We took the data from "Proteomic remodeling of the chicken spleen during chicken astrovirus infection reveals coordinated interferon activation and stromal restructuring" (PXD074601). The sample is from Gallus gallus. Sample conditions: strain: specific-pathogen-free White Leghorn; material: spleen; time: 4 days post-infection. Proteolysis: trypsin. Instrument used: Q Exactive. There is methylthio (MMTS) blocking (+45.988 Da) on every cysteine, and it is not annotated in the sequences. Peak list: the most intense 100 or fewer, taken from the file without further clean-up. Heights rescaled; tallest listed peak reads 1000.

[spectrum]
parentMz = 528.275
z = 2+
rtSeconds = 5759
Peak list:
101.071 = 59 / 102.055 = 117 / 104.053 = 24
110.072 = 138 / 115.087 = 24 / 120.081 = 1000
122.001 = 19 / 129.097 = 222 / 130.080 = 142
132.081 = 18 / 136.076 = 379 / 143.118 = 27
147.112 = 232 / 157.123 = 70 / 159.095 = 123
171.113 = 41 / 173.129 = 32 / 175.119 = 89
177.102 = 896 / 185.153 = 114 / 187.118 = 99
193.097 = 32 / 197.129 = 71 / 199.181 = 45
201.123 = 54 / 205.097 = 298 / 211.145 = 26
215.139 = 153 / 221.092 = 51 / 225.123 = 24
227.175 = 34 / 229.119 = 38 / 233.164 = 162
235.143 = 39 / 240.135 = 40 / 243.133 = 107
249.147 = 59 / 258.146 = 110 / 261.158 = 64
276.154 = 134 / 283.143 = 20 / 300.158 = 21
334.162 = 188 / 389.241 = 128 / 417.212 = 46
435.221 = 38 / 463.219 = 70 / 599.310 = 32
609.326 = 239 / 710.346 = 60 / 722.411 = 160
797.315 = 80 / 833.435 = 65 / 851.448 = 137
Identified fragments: 120.081 immonium F, 177.102 a2, 136.076 immonium Y, 205.097 b2, 609.326 y5, 147.112 y1, 722.411 y6, 215.139 internal EL-28, 851.448 y7, 276.154 y2, 389.241 y3, 102.055 immonium E, 258.146 y2-18, 243.133 internal EL, 463.219 internal ELGY, 833.435 y7-18, 221.092 internal GY, 171.113 internal LG, 193.097 internal GY-28, 143.118 internal LG-28, 225.123 internal EL-18, 300.158 internal ELG
What it could be:
1. GFELGYLEK, probability 0.99
Modifications: none; Chemical formula: C50H74N10O15; Monoisotopic mass: 1054.5335 Da; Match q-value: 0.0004; Precursor neutral mass: 1054.535 Da; Order not fixed by the main ion series: G1-F2, G5-Y6